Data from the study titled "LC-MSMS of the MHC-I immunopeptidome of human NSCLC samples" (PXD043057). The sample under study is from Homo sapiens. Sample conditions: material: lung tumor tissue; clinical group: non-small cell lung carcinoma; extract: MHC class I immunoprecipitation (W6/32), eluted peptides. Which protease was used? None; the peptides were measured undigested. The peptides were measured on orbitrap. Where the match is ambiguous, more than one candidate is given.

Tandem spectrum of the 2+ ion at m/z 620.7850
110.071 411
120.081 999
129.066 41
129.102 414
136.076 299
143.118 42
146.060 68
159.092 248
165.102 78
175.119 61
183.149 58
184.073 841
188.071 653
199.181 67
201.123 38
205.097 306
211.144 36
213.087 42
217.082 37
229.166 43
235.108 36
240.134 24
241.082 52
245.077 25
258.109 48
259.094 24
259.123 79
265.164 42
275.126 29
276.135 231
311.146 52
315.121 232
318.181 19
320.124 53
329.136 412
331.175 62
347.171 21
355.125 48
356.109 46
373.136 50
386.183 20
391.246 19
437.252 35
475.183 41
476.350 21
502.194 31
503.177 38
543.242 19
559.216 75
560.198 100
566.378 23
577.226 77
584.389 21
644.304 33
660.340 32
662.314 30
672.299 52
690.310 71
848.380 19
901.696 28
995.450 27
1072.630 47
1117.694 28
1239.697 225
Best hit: QEDFGIFQAW
Confidence: confident, 99%
Lower-ranked matches: n/a
Chemical formula: C59H77N13O17
Calculated monoisotopic mass: 1239.5560 Da
Precursor error: -0.5 ppm
Explained intensity: 35%
Bonds covered: 6 of 9
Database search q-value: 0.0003
From protein: Interferon regulatory factor 3 (IRF3, Q14653)
Protein positions: 48-57
Taxon: Homo sapiens
Neutral mass: 1239.555 Da
Identified fragments:
- y1, 205.097
- y2, 276.135
- b2, 258.109
- b3, 373.136
- b5, 577.226
- b6, 690.310
- y3-H2O, 386.183
- b2-NH3, 241.082
- b3-H2O, 355.125
- b3-NH3, 356.109
- b4-H2O, 502.194
- b4-NH3, 503.177
- b5-H2O, 559.216
- b5-NH3, 560.198
- b6-H2O, 672.299
- a6, 662.314
- internal FGI, 318.181
- internal DFG, 320.124
- internal FQA, 347.171
- immonium F, 120.081
- immonium W, 159.092